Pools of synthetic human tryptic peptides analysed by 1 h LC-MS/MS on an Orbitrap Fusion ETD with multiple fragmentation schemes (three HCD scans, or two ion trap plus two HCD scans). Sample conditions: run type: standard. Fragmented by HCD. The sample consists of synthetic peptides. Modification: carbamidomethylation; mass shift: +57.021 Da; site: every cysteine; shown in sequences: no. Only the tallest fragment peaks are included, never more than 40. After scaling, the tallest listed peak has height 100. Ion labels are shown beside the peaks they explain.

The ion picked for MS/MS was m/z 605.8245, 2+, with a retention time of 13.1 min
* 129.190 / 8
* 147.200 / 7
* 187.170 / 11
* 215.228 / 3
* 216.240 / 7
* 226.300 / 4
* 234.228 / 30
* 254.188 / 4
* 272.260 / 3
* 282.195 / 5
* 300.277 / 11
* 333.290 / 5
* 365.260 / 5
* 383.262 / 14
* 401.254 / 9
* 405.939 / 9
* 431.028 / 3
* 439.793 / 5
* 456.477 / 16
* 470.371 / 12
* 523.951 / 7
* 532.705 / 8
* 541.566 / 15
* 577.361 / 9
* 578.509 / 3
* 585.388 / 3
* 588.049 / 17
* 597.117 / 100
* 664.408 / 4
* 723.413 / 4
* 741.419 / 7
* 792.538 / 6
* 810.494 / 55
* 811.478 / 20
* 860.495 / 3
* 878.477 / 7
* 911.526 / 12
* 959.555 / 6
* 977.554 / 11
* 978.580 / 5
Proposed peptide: EGLTPKDHVSK [toss-up]
Measured neutral mass: 1209.634 Da